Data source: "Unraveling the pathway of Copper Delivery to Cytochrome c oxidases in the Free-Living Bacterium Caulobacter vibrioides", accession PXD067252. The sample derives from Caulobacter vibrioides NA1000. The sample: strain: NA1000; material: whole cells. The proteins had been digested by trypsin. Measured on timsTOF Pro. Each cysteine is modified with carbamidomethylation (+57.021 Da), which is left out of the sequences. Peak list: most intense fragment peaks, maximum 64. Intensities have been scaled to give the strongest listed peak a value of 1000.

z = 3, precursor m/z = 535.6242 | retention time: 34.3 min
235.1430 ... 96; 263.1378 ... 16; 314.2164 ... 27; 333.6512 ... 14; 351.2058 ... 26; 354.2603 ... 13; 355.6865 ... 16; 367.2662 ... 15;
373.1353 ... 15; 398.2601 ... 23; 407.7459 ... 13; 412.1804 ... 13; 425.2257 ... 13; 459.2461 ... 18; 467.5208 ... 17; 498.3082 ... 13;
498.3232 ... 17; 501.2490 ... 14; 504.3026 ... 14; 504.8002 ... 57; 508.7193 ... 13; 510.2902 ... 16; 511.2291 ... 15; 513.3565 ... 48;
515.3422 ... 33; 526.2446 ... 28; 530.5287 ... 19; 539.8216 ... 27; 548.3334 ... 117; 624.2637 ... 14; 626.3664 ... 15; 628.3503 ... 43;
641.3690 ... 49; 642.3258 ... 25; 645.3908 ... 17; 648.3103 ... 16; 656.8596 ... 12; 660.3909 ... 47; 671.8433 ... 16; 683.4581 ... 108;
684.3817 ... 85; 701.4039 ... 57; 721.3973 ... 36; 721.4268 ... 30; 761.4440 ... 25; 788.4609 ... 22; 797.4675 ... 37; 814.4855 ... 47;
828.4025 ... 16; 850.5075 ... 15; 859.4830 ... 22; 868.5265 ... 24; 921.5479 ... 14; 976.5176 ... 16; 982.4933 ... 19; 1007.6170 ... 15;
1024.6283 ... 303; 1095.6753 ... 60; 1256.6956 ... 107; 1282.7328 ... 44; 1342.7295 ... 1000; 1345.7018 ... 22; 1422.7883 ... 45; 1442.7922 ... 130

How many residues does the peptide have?
14 residues long.

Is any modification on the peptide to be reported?
Negative.

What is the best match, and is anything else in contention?
YVSCAPLIGEAIRR 99%

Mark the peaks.
235.1430 is a2, 263.1378 is b2, 351.2058 is y6(2+), 407.7459 is y7(2+), 498.3082 is y4-17, 504.3026 is y9-17(2+), 510.2902 is PLIGE internal, 515.3422 is y4, 539.8216 is y10-17(2+), 548.3334 is y10(2+), 626.3664 is y5-18, 628.3503 is y11(2+), 684.3817 is y6-17, 701.4039 is y6, 721.3973 is y13(2+), 797.4675 is y7-17, 814.4855 is y7, 1007.6170 is y9-17, 1024.6283 is y9, 1095.6753 is y10, 1342.7295 is y12

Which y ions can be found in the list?
y4, y6, y7, y9, y10, y11, y12 and y13.

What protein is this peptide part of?
Ribose-phosphate pyrophosphokinase (prs, B8GZV1), residues 287 to 300.